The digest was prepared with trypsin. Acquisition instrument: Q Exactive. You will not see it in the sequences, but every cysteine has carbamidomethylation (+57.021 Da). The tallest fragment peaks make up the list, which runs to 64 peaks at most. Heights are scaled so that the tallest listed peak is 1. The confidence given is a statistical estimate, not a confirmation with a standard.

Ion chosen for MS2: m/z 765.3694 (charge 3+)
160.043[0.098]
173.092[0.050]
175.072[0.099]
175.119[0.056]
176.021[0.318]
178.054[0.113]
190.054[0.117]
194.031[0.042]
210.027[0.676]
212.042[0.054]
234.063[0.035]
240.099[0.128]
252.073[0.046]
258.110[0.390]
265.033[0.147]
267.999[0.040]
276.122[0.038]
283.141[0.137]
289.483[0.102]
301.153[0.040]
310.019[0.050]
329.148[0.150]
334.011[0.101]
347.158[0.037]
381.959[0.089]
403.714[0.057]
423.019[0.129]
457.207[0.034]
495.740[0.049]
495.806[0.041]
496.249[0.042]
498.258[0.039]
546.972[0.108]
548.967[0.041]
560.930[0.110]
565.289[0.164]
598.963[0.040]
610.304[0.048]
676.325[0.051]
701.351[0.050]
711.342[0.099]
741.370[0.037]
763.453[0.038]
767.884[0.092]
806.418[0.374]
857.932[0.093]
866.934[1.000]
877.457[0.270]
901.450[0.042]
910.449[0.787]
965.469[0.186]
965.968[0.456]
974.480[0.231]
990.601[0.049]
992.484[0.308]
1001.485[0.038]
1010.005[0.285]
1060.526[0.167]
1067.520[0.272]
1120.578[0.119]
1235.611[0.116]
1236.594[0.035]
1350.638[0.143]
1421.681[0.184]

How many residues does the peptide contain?
Number of residues: 22.

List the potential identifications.
SSTAQSPTLADDKDAPVNSYAR (99%)

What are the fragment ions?
866.934	y16++
910.449	y17++
965.968	y18-NH3++
258.110	b3-H2O+
806.418	y7+
992.484	y9+
1010.005	y19++
877.457	y8+
974.480	y18++
965.469	y18-H2O++
1421.681	y13+
1060.526	y20++
329.148	b4-H2O+
1350.638	y12+
283.141	internal TAQ-H2O
1120.578	y10+
1235.611	y11+
175.072	b2+
711.342	y13++
857.932	y16-H2O++
767.884	y14++
403.714	y7++
175.119	y1+
173.092	internal TA
610.304	y5+
901.450	y17-H2O++
496.249	y4+
301.153	internal TAQ
498.258	internal PTLAD
1001.485	y19-NH3++
276.122	b3+
347.158	b4+
457.207	b5-H2O+

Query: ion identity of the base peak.
The peak at m/z 866.934 is the ion y16++, which here means the last 16 residues (PTLADDKDAPVNSYAR), charge 2+.

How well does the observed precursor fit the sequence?
Calculated m/z 765.3680 implies an error of +1.8 ppm.

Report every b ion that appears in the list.
b2, b3 and b4.